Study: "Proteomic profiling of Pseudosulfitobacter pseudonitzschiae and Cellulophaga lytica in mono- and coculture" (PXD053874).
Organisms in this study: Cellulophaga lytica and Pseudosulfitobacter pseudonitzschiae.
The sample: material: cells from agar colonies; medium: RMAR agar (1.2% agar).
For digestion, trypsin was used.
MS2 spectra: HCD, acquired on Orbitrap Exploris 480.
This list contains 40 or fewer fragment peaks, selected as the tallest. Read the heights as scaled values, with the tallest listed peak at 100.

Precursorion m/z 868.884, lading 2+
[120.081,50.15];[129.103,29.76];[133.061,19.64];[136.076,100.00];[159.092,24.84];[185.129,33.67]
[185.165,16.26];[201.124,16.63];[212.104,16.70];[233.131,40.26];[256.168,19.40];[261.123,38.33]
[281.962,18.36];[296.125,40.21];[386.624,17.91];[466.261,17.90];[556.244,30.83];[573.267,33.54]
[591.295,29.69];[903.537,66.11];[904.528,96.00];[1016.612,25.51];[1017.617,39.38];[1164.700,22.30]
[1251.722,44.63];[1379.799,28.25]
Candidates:
  TGFWVEEFANPYYN - high
Chemical formula: C84H105N17O24; Calculated monoisotopic mass: 1735.7518 Da; Matched intensity: 32%; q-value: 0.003; Measured neutral mass: 1735.753 Da; Peptide ends: one end was not made by the enzyme
Ions assigned:
[120.081,50.15] (imm(F));[129.103,29.76] (unassigned);[133.061,19.64] (y_1);[136.076,100.00] (imm(Y));[159.092,24.84] (imm(W));[185.129,33.67] (unassigned)
[185.165,16.26] (unassigned);[201.124,16.63] (unassigned);[212.104,16.70] (unassigned);[233.131,40.26] (unassigned);[256.168,19.40] (unassigned);[261.123,38.33] (unassigned)
[281.962,18.36] (unassigned);[296.125,40.21] (y_2);[386.624,17.91] (unassigned);[466.261,17.90] (unassigned);[556.244,30.83] (y_4);[573.267,33.54] (unassigned)
[591.295,29.69] (b_5);[903.537,66.11] (unassigned);[904.528,96.00] (unassigned);[1016.612,25.51] (unassigned);[1017.617,39.38] (unassigned);[1164.700,22.30] (unassigned)
[1251.722,44.63] (unassigned);[1379.799,28.25] (unassigned)